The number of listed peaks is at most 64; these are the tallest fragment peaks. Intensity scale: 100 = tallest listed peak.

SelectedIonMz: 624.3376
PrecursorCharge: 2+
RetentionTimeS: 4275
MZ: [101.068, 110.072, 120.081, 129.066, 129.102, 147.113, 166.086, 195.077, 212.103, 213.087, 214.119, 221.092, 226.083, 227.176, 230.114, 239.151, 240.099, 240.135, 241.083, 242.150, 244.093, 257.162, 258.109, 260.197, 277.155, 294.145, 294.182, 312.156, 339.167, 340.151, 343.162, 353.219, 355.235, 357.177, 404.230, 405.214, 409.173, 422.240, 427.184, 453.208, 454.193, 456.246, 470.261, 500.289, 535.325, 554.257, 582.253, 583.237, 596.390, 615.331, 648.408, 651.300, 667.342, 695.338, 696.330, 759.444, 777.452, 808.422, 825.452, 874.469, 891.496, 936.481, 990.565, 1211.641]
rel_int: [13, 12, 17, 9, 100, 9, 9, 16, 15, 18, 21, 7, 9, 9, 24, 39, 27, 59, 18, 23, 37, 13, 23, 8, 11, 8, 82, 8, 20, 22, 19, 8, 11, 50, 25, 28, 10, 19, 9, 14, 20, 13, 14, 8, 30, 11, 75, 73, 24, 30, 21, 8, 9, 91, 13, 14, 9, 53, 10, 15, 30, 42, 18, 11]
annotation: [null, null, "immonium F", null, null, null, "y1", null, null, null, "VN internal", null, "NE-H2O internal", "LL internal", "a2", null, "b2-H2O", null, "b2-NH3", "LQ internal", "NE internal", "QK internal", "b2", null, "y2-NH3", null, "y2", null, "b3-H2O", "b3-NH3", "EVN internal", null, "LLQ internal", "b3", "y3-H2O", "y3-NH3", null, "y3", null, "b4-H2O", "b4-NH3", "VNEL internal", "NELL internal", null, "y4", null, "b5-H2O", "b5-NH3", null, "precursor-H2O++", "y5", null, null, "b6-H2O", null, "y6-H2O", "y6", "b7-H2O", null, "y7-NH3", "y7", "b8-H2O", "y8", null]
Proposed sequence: QEVNELLQKF 0.99
PTMs: none
Chemical formula: C56H90N14O18
Monoisotopic mass: 1246.6558 Da
Matched intensity: 71%
Bonds covered: 8 of 9
Protein: Ankycorbin (RAI14, Q9P0K7)
Organism: Homo sapiens
Neutral mass: 1246.661 Da

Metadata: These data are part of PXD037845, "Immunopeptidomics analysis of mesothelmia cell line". Sampled organism(s): Homo sapiens. The peptides were measured without protease digestion. Recorded on Orbitrap Fusion.